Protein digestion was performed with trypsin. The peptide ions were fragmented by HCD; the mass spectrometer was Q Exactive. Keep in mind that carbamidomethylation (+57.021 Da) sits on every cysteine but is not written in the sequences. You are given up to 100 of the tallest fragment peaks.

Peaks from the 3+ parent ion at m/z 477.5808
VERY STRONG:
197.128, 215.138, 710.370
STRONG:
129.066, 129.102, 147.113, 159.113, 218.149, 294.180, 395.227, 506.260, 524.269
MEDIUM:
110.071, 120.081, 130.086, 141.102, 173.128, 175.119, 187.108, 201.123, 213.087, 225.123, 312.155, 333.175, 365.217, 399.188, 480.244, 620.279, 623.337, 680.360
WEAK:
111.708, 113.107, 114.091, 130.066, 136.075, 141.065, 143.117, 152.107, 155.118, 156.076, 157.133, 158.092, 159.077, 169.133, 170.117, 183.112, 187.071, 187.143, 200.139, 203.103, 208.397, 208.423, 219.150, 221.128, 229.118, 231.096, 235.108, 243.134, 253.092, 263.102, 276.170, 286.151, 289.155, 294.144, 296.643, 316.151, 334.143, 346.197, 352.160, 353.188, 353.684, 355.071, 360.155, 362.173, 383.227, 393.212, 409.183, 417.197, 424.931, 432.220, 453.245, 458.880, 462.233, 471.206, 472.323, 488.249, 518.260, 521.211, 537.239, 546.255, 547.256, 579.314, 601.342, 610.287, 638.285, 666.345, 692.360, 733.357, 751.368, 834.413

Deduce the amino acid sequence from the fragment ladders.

The neutral mass of the precursor (m/z 477.5808, 3+) is 1429.721 Da.

From the C-terminus, the y series, with water plus one proton (19.018) as its origin:
y1 147.113: +128.095 = K
y2 218.149: +71.036 = A
y3 333.175: +115.026 = D
y4 480.244: +147.069 = F
y5 579.314: +99.070 = V
y6 680.360: +101.046 = T
From the end of the y ladder to the whole peptide (MH+): 750.37 = a stretch of undetermined residues

b series | from N-terminus | start H+ (1.007):
b ion 352.160: +351.153 = a stretch of undetermined residues
b ion 409.183: +57.023 = G
b ion 537.239: +128.056 = a gap (could be Q, or A + G, in either order)
b ion 638.285: +101.046 = T
b ion 751.368: +113.083 = L/I

That gives {351.153}G{128.056}TLTVFDAK; these steps do not settle the rest. I and L are not distinguished.

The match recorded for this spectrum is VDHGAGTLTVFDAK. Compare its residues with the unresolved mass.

351.153 = VDH (calculated 351.154)
128.056 = AG (calculated 128.059)
Whole peptide: calculated 1429.720 Da, measured 1429.721.

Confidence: firm
Interpreted peaks: 110.071 [Imm-H]; 120.081 [Imm-F]; 129.102 [y1-H2O]; 130.086 [y1-NH3]; 147.113 [y1]; 187.108 [a2]; 200.139 [y2-H2O]; 201.123 [y2-NH3]; 218.149 [y2]; 219.150 [y2 13C]; 316.151 [y3-NH3]; 333.175 [y3]; 352.160 [b3]; 362.173 [VFD internal]; 409.183 [b4]; 462.233 [y4-H2O]; 480.244 [y4]; 537.239 [b6]; 579.314 [y5]; 620.279 [b7-H2O]; 638.285 [b7]; 680.360 [y6]; 733.357 [b8-H2O]; 751.368 [b8]; 834.413 [b9-H2O]